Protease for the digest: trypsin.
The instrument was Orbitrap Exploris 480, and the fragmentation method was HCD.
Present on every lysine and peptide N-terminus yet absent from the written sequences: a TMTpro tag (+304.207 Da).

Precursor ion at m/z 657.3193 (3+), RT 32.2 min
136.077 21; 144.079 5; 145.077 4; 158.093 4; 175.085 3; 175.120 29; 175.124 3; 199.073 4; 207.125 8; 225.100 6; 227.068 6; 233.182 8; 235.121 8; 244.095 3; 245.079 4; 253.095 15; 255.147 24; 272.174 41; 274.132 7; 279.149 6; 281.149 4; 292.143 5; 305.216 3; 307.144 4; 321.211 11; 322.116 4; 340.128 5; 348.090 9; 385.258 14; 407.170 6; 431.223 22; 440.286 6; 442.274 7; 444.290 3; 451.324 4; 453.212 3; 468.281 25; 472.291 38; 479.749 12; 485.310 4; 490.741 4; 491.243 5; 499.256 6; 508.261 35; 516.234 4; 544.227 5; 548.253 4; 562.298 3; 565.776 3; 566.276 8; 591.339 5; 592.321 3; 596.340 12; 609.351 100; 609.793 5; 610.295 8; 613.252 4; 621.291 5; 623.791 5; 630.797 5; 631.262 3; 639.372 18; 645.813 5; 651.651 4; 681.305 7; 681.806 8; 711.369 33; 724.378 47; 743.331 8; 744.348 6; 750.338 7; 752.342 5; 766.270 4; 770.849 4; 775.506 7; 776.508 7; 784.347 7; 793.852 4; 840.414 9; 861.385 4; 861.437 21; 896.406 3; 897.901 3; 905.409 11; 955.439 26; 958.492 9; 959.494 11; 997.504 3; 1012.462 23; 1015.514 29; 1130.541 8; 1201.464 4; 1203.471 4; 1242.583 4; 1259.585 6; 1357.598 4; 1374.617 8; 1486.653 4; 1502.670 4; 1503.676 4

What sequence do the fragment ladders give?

The precursor has m/z 657.3193 and charge 3+, which gives a neutral mass of 1968.936 Da.

Series: y; read from: C-terminus; start: water plus a proton (19.018):
y1 175.120: +156.102 = R
y2 272.174: +97.054 = P
y3 385.258: +113.084 = L/I
y4 472.291: +87.033 = S
y5 609.351: +137.060 = H
y6 724.378: +115.027 = D
y7 861.437: +137.059 = H
y8 958.492: +97.055 = P
y9 1015.514: +57.022 = G
y10 1130.541: +115.027 = D
y11 1259.585: +129.044 = E
y12 1374.617: +115.032 = D
y13 1502.670: +128.053 = Q
Interval from the last y ion to the full peptide (MH+): 467.27 = Y with the terminal +304.21

b series, N-terminal residue first, counted from a proton (1.007):
b1 468.281: +467.274 = Y with the terminal +304.21
b2 596.340: +128.059 = Q
b3 711.369: +115.029 = D
b4 840.414: +129.045 = E
b5 955.439: +115.025 = D
b6 1012.462: +57.023 = G

Assigned peptide YQDEDGPHDHSLPR, theoretical mass 1968.925 Da. Telling L from I takes more than these masses.

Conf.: 99%
Peak assignments:
y5: 609.351
y6: 724.378
y2: 272.174
y4: 472.291
y9^2+: 508.261
b3: 711.369
y9: 1015.514
y1: 175.120
b5: 955.439
b1: 468.281
y2-17: 255.147
b6: 1012.462
y7^2+: 431.223
y7: 861.437
Y immonium: 136.077
internal HD: 253.095
y3: 385.258
b2: 596.340
y8^2+: 479.749
b4: 840.414
y8: 958.492
internal PH-28: 207.125
y12: 1374.617
y10: 1130.541
b9^2+ isotope: 681.806
internal PH: 235.121
y13-17^2+: 743.331
b9^2+: 681.305
b11-18^2+: 784.347
y11: 1259.585
internal DE-18: 227.068
internal DGPH: 407.170
a1: 440.286
internal HS: 225.100
y9-18^2+: 499.256
internal GPH: 292.143
y5-18: 591.339
internal DHS: 340.128
b8^2+: 623.791
y11-18^2+: 621.291
y13 isotope: 1503.676
prec-17^3+: 651.651
y1-17: 158.093
y13: 1502.670
internal DE: 245.079
y12-17: 1357.598
internal DHS-18: 322.116
y5-17: 592.321
internal QD: 244.095
tag ion: 305.216
internal DHSL: 453.212
y10^2+: 565.776
y9-18: 997.504